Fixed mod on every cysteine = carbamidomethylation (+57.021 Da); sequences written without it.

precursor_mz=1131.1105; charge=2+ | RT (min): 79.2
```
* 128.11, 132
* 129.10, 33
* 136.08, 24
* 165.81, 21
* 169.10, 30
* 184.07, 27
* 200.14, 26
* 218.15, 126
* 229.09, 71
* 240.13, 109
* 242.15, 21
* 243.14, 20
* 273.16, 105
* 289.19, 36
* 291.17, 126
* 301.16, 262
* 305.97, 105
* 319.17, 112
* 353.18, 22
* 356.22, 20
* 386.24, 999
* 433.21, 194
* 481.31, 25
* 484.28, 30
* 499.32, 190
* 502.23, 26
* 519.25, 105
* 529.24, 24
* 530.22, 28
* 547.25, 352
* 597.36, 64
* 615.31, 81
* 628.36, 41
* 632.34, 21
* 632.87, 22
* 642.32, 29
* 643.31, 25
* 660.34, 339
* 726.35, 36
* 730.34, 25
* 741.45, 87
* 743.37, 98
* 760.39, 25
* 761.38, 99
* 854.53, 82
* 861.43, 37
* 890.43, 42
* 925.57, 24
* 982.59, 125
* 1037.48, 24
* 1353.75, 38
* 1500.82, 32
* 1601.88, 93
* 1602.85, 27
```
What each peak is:
mz,ion
128.11,a1
129.10,y1-18
136.08,Y immonium
169.10,int. PA
200.14,y2-18
218.15,y2
229.09,int. NN
240.13,int. PAA
242.15,int. LGA
243.14,int. EL
289.19,y3
291.17,a2
301.16,b2-18
319.17,b2
356.22,int. LLE
386.24,y4
433.21,b3
499.32,y5
519.25,a4
529.24,b4-18
530.22,b4-17
547.25,b4
628.36,y6
632.34,a5
642.32,b5-18
643.31,b5-17
660.34,b5
741.45,y7
743.37,b6-18
761.38,b6
854.53,y8
890.43,b7-18
925.57,y9
982.59,y10
1353.75,y13
1500.82,y14
1601.88,y15
Ranking:
  (ac)-LYNNITFEELGALLEIPAAK - 90%
Modified residues: acetylation on the N-terminus
Bonds covered: 15 of 19
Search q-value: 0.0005
Source protein: COP9 signalosome complex subunit 4 (COPS4, Q9BT78)

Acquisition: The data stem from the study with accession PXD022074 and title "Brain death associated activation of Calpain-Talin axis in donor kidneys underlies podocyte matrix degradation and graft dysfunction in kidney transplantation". Derived from Homo sapiens. Conditions of this sample: run type: fraction series; material: kidney cortex biopsy, pooled; fraction: gel slice 15. Digestion: trypsin. The instrument in this experiment was Q Exactive HF.